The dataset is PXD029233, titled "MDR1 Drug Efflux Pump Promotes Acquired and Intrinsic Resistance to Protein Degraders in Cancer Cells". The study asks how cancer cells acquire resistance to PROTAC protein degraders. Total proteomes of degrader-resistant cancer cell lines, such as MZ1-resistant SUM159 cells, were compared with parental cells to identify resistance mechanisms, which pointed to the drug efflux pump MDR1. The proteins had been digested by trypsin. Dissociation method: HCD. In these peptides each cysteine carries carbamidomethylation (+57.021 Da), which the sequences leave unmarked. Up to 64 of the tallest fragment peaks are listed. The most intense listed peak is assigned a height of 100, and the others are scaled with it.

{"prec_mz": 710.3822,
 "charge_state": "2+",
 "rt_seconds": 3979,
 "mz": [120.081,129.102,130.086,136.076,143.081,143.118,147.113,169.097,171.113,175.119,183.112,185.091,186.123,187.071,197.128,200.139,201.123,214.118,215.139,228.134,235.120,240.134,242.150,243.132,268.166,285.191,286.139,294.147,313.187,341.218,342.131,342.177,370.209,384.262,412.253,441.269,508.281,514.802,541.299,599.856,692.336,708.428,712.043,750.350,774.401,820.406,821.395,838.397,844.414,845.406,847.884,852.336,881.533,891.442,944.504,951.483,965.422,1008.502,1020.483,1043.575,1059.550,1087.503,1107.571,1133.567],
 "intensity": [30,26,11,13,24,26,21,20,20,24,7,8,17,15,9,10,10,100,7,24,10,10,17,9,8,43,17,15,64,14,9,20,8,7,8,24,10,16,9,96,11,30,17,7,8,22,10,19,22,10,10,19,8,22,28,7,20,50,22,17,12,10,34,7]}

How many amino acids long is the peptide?
14 residues in total.

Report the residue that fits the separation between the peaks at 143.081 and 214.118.
Taking the difference yields 71.037, in agreement with alanine (A), residue mass 71.037.

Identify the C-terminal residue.
Residue: lysine (K).

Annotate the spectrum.
147.113 (y1 +K), 294.147 (y2 +M[+15.9949]), 508.281 (y4 +TI), 838.397 (y7 +NSE), 951.483 (y8 +I), 1008.502 (y9 +G), 1107.571 (y10 +V), 143.081 (b2 +AA), 214.118 (b3 +A), 313.187 (b4 +V), 412.253 (b5 +V), 129.102 (y1-H2O), 130.086 (y1-NH3), 774.401 (y7-CH4SO), 944.504 (y9-CH4SO), 1043.575 (y10-CH4SO), 186.123 (a3), 285.191 (a4), 384.262 (a5), 242.150 (internal-AAV), 341.218 (internal-AAVV)

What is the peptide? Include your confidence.
AAAVVGINSETIM[+15.9949]K, 0.99